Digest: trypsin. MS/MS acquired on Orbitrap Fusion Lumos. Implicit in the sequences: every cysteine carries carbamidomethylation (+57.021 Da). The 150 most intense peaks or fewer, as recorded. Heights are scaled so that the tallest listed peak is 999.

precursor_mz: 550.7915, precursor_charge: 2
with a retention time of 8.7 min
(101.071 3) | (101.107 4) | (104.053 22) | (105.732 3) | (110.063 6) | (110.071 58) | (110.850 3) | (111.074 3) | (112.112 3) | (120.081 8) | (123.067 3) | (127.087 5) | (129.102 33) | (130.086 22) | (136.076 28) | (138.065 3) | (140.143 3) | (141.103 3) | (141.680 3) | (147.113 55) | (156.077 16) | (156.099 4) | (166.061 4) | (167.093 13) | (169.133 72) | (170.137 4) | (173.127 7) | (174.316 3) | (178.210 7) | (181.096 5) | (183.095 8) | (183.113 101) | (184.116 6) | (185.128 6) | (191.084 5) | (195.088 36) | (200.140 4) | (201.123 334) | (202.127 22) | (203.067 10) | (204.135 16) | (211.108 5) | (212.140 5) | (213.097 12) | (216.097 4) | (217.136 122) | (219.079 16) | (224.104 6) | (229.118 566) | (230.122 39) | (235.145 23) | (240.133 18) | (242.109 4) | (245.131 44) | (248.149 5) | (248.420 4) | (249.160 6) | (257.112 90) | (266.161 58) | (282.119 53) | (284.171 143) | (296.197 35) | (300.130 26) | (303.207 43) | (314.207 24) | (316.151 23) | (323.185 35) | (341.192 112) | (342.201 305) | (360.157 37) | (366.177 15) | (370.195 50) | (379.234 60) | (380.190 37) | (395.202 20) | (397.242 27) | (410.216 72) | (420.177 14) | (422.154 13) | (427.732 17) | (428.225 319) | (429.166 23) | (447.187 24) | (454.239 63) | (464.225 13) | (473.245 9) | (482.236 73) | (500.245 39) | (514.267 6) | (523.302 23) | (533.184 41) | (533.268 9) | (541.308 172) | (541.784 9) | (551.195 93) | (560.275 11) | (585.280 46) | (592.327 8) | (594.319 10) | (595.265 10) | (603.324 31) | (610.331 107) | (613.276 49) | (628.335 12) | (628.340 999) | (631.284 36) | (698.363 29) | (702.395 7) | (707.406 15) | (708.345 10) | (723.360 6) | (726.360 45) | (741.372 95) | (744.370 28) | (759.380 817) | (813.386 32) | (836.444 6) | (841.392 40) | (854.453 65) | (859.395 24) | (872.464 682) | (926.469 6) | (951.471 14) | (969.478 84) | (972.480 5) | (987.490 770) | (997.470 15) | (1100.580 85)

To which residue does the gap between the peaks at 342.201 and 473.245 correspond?
It works out to 131.044, which fits methionine (M) (residue mass 131.040).

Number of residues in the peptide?
10 residues.

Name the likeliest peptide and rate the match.
  IDLMSISGHK - almost certain

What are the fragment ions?
ion	m/z
y1+	147.113
y2+	284.171
y3+	341.192
y4+	428.225
y5+	541.308
y6+	628.340
y7+	759.380
y7++	380.190
y8+	872.464
y9+	987.490
b2+	229.118
b3+	342.201
b4+	473.245
b5+	560.275
y1-H2O+	129.102
y1-NH3+	130.086
y2-H2O+	266.161
y4-H2O+	410.216
y5-H2O+	523.302
y6-H2O+	610.331
y7-H2O+	741.372
y8-H2O+	854.453
y8-H2O++	427.732
y9-H2O+	969.478
b2-H2O+	211.108
a2+	201.123
a3+	314.207
parent-H2O++	541.784
parent+	1100.580
internal-GH-CO	167.093
internal-MS-CO	191.084
internal-GH	195.088
internal-LM-CO	217.136
internal-MS	219.079
internal-LM	245.131
internal-SGH	282.119
internal-DLM	360.157
internal-ISGH	395.202
internal-DLMS	447.187
imm K	101.107
imm M	104.053
imm H	110.071
imm H isotope	111.074
a2+ isotope	202.127
b2+ isotope	230.122

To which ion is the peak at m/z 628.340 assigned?
The ion y6+ gives the peak at m/z 628.340; it corresponds to the last 6 residues (SISGHK), charge 1+.